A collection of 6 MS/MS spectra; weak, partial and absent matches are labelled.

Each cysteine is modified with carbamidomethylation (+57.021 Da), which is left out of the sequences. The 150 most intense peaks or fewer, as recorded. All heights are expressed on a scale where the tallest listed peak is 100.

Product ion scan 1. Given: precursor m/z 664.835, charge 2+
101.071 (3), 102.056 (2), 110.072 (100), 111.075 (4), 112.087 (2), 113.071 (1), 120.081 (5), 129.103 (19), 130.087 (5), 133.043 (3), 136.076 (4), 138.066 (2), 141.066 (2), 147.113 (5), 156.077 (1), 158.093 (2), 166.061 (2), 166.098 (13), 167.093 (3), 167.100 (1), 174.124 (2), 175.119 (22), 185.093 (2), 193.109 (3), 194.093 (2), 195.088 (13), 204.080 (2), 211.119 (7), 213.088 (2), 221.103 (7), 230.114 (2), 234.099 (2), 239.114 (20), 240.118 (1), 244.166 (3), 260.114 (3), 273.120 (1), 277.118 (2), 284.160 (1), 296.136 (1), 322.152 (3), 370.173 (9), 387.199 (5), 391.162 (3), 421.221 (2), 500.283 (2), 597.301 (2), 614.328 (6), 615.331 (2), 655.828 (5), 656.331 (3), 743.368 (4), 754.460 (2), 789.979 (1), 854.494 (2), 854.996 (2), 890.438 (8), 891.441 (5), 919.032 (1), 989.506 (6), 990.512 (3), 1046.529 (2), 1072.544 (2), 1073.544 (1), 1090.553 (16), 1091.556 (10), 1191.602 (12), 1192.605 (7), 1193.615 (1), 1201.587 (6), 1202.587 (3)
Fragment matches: 175.119 is y1+, 387.199 is y3+, 500.283 is y4+, 614.328 is y5+, 743.368 is y6+, 890.438 is y7+, 989.506 is y8+, 1090.553 is y9+, 1191.602 is y10+, 239.114 is b2+, 158.093 is y1-NH3+, 273.120 is y2-NH3+, 370.173 is y3-NH3+, 597.301 is y5-NH3+, 1072.544 is y9-H2O+, 221.103 is b2-H2O+, 322.152 is b3-H2O+, 421.221 is b4-H2O+, 211.119 is a2+, 655.828 is p-H2O++, 185.093 is internal-PD-CO, 213.088 is internal-PD, 277.118 is internal-FE, 391.162 is internal-FEN, 102.056 is Imm-E, 110.072 is Imm-H, 112.087 is Imm-R-NH3, 120.081 is Imm-F, 111.075 is Imm-H 13C, 240.118 is b2+ 13C, 615.331 is y5+ 13C, 656.331 is p-H2O++ 13C, 891.441 is y7+ 13C, 990.512 is y8+ 13C, 1073.544 is y9-H2O+ 13C, 1091.556 is y9+ 13C, 1192.605 is y10+ 13C, 1193.615 is y10+ 13C2
Peptide matches: {"HTTVFENLPDR": "secure"}
Modified residues: none
Molecular formula: C58H89N17O19
Bonds covered: 9 of 10
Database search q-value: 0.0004

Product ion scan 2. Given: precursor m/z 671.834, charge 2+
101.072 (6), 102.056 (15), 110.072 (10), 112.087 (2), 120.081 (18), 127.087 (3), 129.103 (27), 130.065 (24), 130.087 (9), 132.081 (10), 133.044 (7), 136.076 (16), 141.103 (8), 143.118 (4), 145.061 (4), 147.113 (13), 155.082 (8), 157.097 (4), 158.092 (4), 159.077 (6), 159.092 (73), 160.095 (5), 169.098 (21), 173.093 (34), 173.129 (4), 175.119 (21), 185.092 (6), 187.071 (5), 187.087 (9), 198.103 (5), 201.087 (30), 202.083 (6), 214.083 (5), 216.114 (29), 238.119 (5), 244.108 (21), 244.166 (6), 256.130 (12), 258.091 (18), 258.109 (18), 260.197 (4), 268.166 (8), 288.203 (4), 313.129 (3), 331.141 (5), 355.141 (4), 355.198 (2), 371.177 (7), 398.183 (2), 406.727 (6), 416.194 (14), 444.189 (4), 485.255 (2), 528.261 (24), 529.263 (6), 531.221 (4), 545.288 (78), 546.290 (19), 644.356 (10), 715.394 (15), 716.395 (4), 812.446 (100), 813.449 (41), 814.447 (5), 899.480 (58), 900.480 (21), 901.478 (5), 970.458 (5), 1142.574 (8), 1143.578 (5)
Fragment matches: 175.119 is y1+, 288.203 is y2+, 545.288 is y4+, 644.356 is y5+, 715.394 is y6+, 812.446 is y7+, 406.727 is y7++, 899.480 is y8+, 1142.574 is y10+, 201.087 is b2+, 258.109 is b3+, 444.189 is b4+, 531.221 is b5+, 158.092 is y1-NH3+, 528.261 is y4-NH3+, 173.093 is a2+, 416.194 is a4+, 141.103 is internal-PA-CO, 157.097 is internal-SP-CO, 159.077 is internal-EG-CO, 169.098 is internal-PA, 185.092 is internal-SP, 187.071 is internal-EG, 216.114 is internal-GW-CO, 238.119 is internal-SPA-H2O, 244.108 is internal-GW, 256.130 is internal-SPA, 258.091 is internal-PC, 268.166 is internal-PAV, 313.129 is internal-GWS-H2O, 331.141 is internal-GWS, 355.198 is internal-SPAV, 371.177 is internal-PCL, 102.056 is Imm-E, 112.087 is Imm-R-NH3, 133.044 is Imm-C(cam), 159.092 is Imm-W, 160.095 is Imm-W 13C, 529.263 is y4-NH3+ 13C, 546.290 is y4+ 13C, 716.395 is y6+ 13C, 813.449 is y7+ 13C, 814.447 is y7+ 13C2, 900.480 is y8+ 13C, 901.478 is y8+ 13C2, 1143.578 is y10+ 13C
Peptide matches: {"AEGWSPAVPCLR": "secure"}
Modified residues: only the fixed ones
Molecular formula: C59H91N17O17S
Bonds covered: 9 of 11
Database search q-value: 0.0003

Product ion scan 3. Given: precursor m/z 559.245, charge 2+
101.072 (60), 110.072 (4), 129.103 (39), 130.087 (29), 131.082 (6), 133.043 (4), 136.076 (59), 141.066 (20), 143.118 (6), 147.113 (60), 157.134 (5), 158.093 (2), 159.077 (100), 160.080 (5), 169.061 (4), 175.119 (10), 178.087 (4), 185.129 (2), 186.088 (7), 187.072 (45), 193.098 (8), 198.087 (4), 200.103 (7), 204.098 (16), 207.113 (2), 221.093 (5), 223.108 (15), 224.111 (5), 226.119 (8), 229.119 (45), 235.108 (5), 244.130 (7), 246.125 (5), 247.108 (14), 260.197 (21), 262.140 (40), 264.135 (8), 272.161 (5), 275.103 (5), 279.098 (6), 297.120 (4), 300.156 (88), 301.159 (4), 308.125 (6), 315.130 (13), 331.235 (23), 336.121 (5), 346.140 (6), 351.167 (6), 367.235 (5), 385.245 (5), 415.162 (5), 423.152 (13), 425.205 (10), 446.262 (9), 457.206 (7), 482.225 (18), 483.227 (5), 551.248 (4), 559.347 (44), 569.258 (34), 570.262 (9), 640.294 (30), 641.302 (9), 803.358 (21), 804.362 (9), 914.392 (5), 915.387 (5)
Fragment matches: 147.113 is y1+, 262.140 is y2+, 425.205 is y3+, 482.225 is y4+, 569.258 is y5+, 640.294 is y6+, 803.358 is y7+, 187.072 is b2+, 315.130 is b3+, 129.103 is y1-H2O+, 130.087 is y1-NH3+, 244.130 is y2-H2O+, 551.248 is y5-H2O+, 914.392 is y8-NH3+, 457.206 is y8-H2O++, 169.061 is b2-H2O+, 297.120 is b3-H2O+, 159.077 is a2+, 193.098 is internal-GY-CO, 200.103 is internal-AQ, 207.113 is internal-YA-CO, 221.093 is internal-GY, 235.108 is internal-YA, 279.098 is internal-YD, 308.125 is internal-SGY, 336.121 is internal-GYD, 423.152 is internal-SGYD, 101.072 is Imm-Q, 136.076 is Imm-Y, 160.080 is a2+ 13C, 483.227 is y4+ 13C, 570.262 is y5+ 13C, 641.302 is y6+ 13C, 804.362 is y7+ 13C
Peptide matches: {"DAQYASGYDK": "secure"}
Modified residues: none
Molecular formula: C48H68N12O19
Bonds covered: 8 of 9
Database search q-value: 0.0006

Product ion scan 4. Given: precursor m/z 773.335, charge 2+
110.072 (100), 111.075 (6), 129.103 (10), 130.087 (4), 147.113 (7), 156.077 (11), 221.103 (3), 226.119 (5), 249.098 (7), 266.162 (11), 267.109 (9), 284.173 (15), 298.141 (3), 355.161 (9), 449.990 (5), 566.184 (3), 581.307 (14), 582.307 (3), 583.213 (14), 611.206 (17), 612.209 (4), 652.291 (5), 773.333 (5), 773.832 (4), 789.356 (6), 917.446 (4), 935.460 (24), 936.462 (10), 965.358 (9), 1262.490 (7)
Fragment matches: 147.113 is y1+, 284.173 is y2+, 581.307 is y5+, 935.460 is y8+, 611.206 is b5+, 965.358 is b8+, 1262.490 is b11+, 129.103 is y1-H2O+, 130.087 is y1-NH3+, 266.162 is y2-H2O+, 917.446 is y8-H2O+, 583.213 is a5+, 773.333 is p++, 226.119 is internal-PQ, 249.098 is internal-EH-H2O, 267.109 is internal-EH, 298.141 is internal-EPA, 355.161 is internal-PQE, 652.291 is internal-PQEPAE, 110.072 is Imm-H, 111.075 is Imm-H 13C, 582.307 is y5+ 13C, 612.209 is b5+ 13C, 773.832 is p++ 13C, 936.462 is y8+ 13C
Peptide matches: {"DDNEHPQEPAEHK": "probable"}
Modified residues: none
Molecular formula: C63H92N20O26
Bonds covered: 4 of 12
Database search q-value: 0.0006

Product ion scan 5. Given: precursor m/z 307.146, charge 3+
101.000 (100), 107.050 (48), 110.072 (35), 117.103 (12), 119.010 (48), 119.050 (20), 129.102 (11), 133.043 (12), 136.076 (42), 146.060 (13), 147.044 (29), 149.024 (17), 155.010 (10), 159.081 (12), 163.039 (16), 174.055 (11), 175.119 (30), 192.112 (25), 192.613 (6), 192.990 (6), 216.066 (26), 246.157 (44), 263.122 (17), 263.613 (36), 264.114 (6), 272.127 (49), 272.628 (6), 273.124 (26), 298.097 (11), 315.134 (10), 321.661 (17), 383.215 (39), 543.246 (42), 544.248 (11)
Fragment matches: 175.119 is y1+, 246.157 is y2+, 383.215 is y3+, 192.112 is y3++, 543.246 is y4+, 272.127 is y4++, 321.661 is y5++, 263.613 is y4-NH3++, 298.097 is internal-CH, 110.072 is Imm-H, 133.043 is Imm-C(cam), 136.076 is Imm-Y, 192.613 is y3++ 13C, 264.114 is y4-NH3++ 13C, 272.628 is y4++ 13C, 544.248 is y4+ 13C
Peptide matches: {"NYVCHAR": "secure"}
Modified residues: only the fixed ones
Molecular formula: C38H58N14O11S
Bonds covered: 5 of 6
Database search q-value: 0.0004

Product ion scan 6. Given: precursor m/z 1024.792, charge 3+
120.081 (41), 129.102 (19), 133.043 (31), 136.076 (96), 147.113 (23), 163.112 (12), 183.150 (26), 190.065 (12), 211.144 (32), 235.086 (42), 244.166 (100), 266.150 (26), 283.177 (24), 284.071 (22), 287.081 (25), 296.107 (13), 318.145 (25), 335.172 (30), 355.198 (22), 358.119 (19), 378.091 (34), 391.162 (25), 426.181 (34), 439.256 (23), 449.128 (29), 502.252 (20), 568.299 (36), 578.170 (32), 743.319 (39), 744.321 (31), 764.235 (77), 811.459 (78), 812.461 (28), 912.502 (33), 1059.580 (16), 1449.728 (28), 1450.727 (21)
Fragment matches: nothing assigned
Peptide matches: not identified

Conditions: Sample: Equus caballus. Protease used: trypsin. Data were collected on Q Exactive.